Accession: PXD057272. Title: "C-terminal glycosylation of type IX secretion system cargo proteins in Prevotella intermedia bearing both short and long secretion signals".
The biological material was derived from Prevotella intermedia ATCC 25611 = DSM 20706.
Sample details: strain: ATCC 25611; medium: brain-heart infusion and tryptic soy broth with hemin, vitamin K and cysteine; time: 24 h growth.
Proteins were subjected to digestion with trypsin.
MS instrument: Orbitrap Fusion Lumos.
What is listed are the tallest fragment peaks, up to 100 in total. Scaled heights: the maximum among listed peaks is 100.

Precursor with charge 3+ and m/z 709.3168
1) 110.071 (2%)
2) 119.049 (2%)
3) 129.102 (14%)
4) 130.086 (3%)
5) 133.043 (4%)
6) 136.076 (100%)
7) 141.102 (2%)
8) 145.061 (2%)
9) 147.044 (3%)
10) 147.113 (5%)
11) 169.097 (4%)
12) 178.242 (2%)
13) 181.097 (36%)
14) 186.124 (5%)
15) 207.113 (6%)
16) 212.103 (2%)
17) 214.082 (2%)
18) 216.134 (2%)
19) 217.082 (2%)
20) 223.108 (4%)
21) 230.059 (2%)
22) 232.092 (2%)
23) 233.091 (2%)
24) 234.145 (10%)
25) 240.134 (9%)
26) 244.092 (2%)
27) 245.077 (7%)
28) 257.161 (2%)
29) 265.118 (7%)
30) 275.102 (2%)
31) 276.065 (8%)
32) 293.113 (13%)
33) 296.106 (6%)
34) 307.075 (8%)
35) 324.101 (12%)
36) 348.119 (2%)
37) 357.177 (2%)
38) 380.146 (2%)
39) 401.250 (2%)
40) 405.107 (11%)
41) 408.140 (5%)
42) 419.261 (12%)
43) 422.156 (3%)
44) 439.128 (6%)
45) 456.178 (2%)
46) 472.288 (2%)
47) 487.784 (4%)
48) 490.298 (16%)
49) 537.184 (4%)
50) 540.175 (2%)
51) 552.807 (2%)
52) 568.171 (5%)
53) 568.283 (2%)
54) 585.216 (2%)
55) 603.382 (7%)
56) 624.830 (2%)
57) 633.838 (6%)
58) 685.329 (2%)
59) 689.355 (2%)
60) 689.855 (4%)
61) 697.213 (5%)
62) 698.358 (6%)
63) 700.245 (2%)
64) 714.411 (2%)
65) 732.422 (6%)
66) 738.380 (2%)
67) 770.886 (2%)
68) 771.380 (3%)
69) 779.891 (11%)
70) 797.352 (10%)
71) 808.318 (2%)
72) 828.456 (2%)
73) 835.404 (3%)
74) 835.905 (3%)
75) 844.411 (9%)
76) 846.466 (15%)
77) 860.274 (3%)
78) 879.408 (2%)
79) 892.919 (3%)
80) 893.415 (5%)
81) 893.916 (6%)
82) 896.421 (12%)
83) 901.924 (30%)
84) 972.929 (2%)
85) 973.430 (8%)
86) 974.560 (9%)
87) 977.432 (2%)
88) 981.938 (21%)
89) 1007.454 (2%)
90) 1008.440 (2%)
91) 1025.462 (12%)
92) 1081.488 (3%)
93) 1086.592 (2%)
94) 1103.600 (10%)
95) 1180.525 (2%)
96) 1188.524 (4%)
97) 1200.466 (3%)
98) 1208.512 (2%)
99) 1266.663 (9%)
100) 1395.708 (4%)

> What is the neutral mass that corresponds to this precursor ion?
2124.929 Da = 3 × (m/z − 1.00728).

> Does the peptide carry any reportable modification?
Yes, it is modified: carbamidomethylation on C2 and carbamidomethylation on K14.

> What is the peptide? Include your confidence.
YC(cam)DEYEYEKNEIAK(cam)SK
Conf.: high, 90%
Runners-up: nothing close

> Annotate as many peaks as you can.
147.113,y1
234.145,y2
419.261,y3
490.298,y4
603.382,y5
732.422,y6
846.466,y7
974.560,y8
487.784,y8++
1103.600,y9
1266.663,y10
633.838,y10++
1395.708,y11
698.358,y11++
779.891,y12++
844.411,y13++
901.924,y14++
981.938,y15++
324.101,b2
439.128,b3
568.171,b4
860.274,b6
129.102,y1-H2O
130.086,y1-NH3
216.134,y2-H2O
401.250,y3-H2O
472.288,y4-H2O
714.411,y6-H2O
828.456,y7-H2O
624.830,y10-H2O++
689.355,y11-H2O++
770.886,y12-H2O++
771.380,y12-NH3++
835.404,y13-H2O++
835.905,y13-NH3++
892.919,y14-H2O++
893.415,y14-NH3++
972.929,y15-H2O++
973.430,y15-NH3++
296.106,a2
540.175,a4
217.082,int DE-CO
244.092,int NE
245.077,int DE
257.161,int AK(cam)
265.118,int EY-CO
275.102,int EY-H2O
276.065,int C(cam)D
293.113,int EY
357.177,int NEI
405.107,int C(cam)DE
408.140,int DEY
422.156,int EYE
456.178,int YEY
537.184,int DEYE
585.216,int EYEY
133.043,immonium C(cam)
136.076,immonium Y
893.916,y14-NH3++ iso1

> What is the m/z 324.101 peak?
That peak, m/z 324.101, is b2: the first 2 residues (YC), charge 1+.